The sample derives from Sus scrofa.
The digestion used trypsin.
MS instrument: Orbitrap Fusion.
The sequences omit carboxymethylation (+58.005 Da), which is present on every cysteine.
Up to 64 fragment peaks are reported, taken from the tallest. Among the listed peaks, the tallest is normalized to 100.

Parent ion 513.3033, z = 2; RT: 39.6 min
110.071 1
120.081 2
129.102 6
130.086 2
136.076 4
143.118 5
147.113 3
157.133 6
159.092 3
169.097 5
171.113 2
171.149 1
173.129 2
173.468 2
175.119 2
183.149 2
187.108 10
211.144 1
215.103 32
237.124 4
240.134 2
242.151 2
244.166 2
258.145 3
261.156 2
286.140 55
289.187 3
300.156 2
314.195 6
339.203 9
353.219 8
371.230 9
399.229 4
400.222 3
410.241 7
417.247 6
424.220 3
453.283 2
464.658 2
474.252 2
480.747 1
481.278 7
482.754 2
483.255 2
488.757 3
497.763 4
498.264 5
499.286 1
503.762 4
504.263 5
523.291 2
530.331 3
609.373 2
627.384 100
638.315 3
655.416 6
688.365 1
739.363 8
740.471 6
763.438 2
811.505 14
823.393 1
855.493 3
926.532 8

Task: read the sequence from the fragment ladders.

Precursor (2+) at m/z 513.3033: neutral mass 1024.592 Da.

y series, C-terminal end first, starting from the mass of water plus a proton (19.018):
y1 147.113: +128.095 = K
y3 289.187: +142.074 = maybe A + A
y4 417.247: +128.060 = Q
y5 530.331: +113.084 = L/I
y6 627.384: +97.053 = P
y7 740.471: +113.087 = L/I
y8 811.505: +71.034 = A
y9 926.532: +115.027 = D
From the final y ion to the whole peptide (MH+): 99.07 = V

The b series goes from the N-terminus, and its starting value is a proton (1.007):
b2 215.103: +214.096 = tentatively D + V, order unknown
b3 286.140: +71.037 = A
b4 399.229: +113.089 = L/I

Together the steps give VDALPLQ<142.074>K, with each open stretch written as its mass. Leu and Ile weigh the same, so both are written L.

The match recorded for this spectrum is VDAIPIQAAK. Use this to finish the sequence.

142.074 Da is AA, whose residues add up to 142.074.
Its calculated mass is 1024.592 Da, and the precursor gives 1024.592.

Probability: 0.99
Interpreted peaks: 129.102: y1-H2O; 130.086: y1-NH3; 147.113: y1; 183.149: internal-IP-CO; 187.108: a2; 211.144: internal-IP; 215.103: b2; 242.151: internal-IQ; 258.145: a3; 286.140: b3; 289.187: y3; 300.156: internal-DAI; 314.195: y6++; 339.203: internal-PIQ; 371.230: a4; 399.229: b4; 400.222: y4-NH3; 410.241: internal-PIQA; 417.247: y4; 481.278: internal-PIQAA; 530.331: y5; 627.384: y6; 740.471: y7; 811.505: y8; 926.532: y9
Likely co-fragmented peptide: DGLTDVYNK, charge 2, m/z 512.75; its peaks: 261.156: y2; 424.220: y3; 523.291: y4; 638.315: y5; 739.363: y6